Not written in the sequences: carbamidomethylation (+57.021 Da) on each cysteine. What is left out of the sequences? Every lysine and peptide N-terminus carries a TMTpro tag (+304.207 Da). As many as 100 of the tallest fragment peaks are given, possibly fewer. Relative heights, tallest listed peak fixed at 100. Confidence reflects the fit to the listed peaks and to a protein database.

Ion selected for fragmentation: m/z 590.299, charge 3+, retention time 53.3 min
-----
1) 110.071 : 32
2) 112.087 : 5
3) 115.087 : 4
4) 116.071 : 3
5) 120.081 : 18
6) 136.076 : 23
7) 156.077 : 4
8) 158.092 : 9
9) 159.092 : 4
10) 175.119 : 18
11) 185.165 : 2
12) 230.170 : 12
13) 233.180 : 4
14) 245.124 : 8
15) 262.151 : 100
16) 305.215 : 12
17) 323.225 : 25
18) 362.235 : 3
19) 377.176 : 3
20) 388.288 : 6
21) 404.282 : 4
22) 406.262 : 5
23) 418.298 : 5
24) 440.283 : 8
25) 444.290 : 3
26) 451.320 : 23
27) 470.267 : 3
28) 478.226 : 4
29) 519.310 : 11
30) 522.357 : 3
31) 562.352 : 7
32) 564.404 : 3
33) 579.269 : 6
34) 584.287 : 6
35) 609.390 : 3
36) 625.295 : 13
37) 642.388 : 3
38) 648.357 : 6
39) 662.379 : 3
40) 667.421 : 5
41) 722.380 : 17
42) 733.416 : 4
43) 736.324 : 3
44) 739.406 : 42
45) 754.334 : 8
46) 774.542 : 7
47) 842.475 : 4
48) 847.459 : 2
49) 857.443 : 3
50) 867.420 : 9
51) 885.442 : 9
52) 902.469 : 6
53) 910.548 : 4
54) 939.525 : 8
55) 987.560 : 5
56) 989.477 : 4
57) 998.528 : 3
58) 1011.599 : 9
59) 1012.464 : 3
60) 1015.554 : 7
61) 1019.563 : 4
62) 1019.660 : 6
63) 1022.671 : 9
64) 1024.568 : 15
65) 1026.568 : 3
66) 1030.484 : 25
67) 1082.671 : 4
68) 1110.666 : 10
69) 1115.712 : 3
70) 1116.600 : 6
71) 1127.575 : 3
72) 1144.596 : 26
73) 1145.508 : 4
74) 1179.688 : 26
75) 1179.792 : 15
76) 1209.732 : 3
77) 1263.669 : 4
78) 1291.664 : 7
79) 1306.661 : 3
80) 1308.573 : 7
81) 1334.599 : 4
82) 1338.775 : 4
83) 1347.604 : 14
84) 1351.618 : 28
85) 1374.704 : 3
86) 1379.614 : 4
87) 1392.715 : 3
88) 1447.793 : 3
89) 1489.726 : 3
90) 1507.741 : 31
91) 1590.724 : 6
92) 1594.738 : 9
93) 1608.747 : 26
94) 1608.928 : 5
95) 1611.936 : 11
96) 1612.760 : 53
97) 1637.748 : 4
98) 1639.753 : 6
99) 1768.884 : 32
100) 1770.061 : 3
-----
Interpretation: RYDYLEFTDSR [99%]
Modified residues: only the fixed ones
Chemical formula: C73[13C]7H118N18[15N]2O25
Explained intensity: 47%
Cleavages seen: 10 of 10
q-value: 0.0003
Measured neutral mass: 1767.875 Da
Peak labels: 262.151 (y2); 739.406 (b3); 1768.884 (precursor); 1507.741 (b9); 1144.596 (b6); 1030.484 (y8); 136.076 (imm(Y)); 175.119 (y1); 120.081 (imm(F)); 722.380 (b3-NH3); 625.295 (y5); 305.215 (intact tag); 867.420 (y7); 885.442 (b4-NH3); 158.092 (y1-NH3); 754.334 (y6); 245.124 (y2-NH3); 1308.573 (y10); 1015.554 (b5); 1291.664 (b7); 902.469 (b4); 1116.600 (a6); 987.560 (a5); 112.087 (imm(R-NH3)); 1145.508 (y9); 1263.669 (a7); 478.226 (y4); 1012.464 (y8-H2O); 736.324 (y6-H2O); 377.176 (y3); 998.528 (b5-NH3); 1392.715 (b8); 1489.726 (b9-H2O); 1127.575 (b6-NH3); 1374.704 (b8-H2O)

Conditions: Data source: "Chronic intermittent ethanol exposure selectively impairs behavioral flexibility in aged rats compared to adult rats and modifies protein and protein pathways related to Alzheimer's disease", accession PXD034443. Derived from Rattus norvegicus. Recorded for this sample: material: hippocampus; time: young adult (8 weeks old at start); tmt mix: ethanol gavage and water gavage rats; fraction: 20. Cleaved with trypsin. The data come from Q Exactive HF.